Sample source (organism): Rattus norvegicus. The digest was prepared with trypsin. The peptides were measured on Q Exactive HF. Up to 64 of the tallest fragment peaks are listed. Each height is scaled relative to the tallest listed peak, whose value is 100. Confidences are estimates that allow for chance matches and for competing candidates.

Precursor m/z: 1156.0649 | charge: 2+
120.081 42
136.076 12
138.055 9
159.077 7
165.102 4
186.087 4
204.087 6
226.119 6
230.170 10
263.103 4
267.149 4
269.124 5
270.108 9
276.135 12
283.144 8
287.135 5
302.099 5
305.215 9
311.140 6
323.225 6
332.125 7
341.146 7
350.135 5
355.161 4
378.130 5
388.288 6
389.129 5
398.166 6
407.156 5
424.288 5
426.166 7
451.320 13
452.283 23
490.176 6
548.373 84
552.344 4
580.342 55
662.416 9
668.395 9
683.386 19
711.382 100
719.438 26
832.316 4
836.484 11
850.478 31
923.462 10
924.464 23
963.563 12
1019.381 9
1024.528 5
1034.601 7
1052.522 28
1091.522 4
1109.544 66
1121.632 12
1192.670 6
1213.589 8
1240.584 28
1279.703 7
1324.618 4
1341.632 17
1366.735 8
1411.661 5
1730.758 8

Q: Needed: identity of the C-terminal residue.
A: That is lysine (K).

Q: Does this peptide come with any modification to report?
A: Yes. Reportable: a TMTpro tag on K19.

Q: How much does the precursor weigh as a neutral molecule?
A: The m/z less the proton mass (1.00728), all multiplied by 2, is 2310.115 Da.

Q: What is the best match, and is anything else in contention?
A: YFDSFGDLSSASAIMGNPK[TMTpro]
Reliability: 0.99

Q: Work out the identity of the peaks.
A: y2 (548.373); F immonium (120.081); y5 (850.478); y4 (719.438); y1 (451.320); Y immonium (136.076); y6 (963.563); y8 (1121.632); whole tag (305.215); y3 (662.416); a2 (283.144); y11 (1366.735); y10 (1279.703); y7 (1034.601); b3 (426.166); internal-FDS-H2O (332.125); b2 (311.140); y9 (1192.670); internal-DSFG (407.156); internal-GNP (269.124); internal-FDS (350.135); b7 (832.316)

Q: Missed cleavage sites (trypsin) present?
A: None present.